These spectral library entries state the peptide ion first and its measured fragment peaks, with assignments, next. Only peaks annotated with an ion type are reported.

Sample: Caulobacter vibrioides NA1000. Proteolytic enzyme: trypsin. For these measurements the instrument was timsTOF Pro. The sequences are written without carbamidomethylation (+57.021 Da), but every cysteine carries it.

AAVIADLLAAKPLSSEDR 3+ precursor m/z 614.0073
1485.789  1.00 "y14"
1598.868  0.92 "y15"
803.386  0.59 "y7"
1697.942  0.47 "y16"
1186.640  0.25 "y11"
849.468  0.20 "y16^2"
707.881  0.16 "y13^2"
931.484  0.16 "y8"
1073.558  0.15 "y10"
593.250  0.14 "y5"
300.153  0.06 "internal-IAD"
1003.522  0.06 "y9 isotope"
650.874  0.06 "y12^2 isotope"
1002.513  0.06 "y9"
466.243  0.06 "y8^2"
884.995  0.05 "y17^2"
402.197  0.05 "y7^2"
790.930  0.05 "y15-H2O^2"
650.368  0.04 "y12^2"
402.159  0.04 "y3-NH3"
501.764  0.04 "y9^2"
706.342  0.03 "y6"
355.234  0.03 "b4"
654.376  0.03 "b7"
786.363  0.03 "y7-NH3"
Match confidence: very high

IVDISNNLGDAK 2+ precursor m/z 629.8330
1046.510  1.00 "y10"
818.398  0.74 "y8"
328.184  0.30 "b3"
1145.577  0.15 "y11"
731.367  0.14 "y7"
931.488  0.13 "y9"
390.196  0.10 "y4"
503.279  0.10 "y5"
413.275  0.08 "a4"
617.331  0.08 "y6"
714.337  0.06 "y7-NH3"
333.173  0.05 "y3"
756.388  0.04 "b7"
573.288  0.03 "y11^2"
441.264  0.03 "b4"
415.216  0.02 "internal-VDIS"
914.454  0.02 "y9-NH3"
528.296  0.02 "b5"
429.205  0.02 "internal-ISNN"
624.341  0.02 "b6-H2O"
1028.503  0.02 "y10-H2O"
315.166  0.01 "y3-H2O"
801.375  0.01 "y8-NH3"
739.355  0.01 "b7-NH3"
Match confidence: very high

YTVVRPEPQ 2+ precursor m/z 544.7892
824.465  1.00 "y7"
725.392  0.59 "y6"
845.448  0.25 "b7"
619.356  0.24 "b5"
925.509  0.18 "y8"
244.129  0.18 "y2"
626.322  0.16 "y5"
535.782  0.15 "precursor-H2O^2"
265.116  0.12 "b2"
942.503  0.11 "b8"
463.241  0.09 "b8-NH3^2"
907.496  0.09 "y8-H2O"
470.223  0.06 "y4"
346.173  0.06 "b3-H2O"
356.148  0.06 "y3-NH3"
364.187  0.06 "b3"
716.405  0.05 "b6"
827.439  0.05 "b7-H2O"
454.744  0.05 "y8-NH3^2"
412.738  0.04 "y7^2"
363.200  0.03 "y6^2"
456.295  0.03 "internal-TVVR"
Match confidence: very high